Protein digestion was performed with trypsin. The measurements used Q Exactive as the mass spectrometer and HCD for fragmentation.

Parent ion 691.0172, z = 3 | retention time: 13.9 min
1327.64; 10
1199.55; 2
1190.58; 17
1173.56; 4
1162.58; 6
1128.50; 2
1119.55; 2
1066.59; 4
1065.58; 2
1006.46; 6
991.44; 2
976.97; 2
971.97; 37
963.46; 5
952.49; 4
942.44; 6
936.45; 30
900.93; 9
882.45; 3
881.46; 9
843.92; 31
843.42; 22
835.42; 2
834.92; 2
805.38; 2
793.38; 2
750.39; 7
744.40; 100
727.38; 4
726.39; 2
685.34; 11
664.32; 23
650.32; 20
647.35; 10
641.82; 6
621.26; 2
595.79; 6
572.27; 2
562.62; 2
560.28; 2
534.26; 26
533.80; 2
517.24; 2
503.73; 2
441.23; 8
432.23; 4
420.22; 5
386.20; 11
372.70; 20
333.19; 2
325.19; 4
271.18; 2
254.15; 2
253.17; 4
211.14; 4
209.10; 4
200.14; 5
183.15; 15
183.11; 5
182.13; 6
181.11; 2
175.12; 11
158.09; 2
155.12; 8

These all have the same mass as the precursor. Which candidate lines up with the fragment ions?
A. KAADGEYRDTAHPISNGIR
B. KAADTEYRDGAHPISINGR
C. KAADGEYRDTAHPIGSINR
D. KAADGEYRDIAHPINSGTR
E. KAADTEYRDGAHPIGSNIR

Option D.

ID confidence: 0.99
What each peak is:
744.40  y7
971.97  y18++
843.92  y15++ iso1
936.45  y17++
534.26  y5
664.32  b12++
843.42  y15++
372.70  y7++
1190.58  b11
183.15  internal PI-CO
685.34  prec-NH3+++
386.20  b4
175.12  y1
1327.64  b12
647.35  y6
900.93  y16++
881.46  y8
441.23  y8++
750.39  y13++
595.79  b11++
182.13  b2-H2O
1006.46  b9
1162.58  a11
200.14  b2
183.11  b2-NH3
420.22  y4
963.46  y18-NH3++
952.49  y9
432.23  y8-H2O++
253.17  b3-H2O
325.19  internal PIN
209.10  internal AH
1173.56  b11-NH3
211.14  internal PI
727.38  y7-NH3
254.15  b3-NH3
572.27  b6
271.18  b3
503.73  b9++
517.24  y5-NH3
1119.55  b10
726.39  y7-H2O
1065.58  y10
560.28  b10++
333.19  y3
158.09  y1-NH3
181.11  internal AH-CO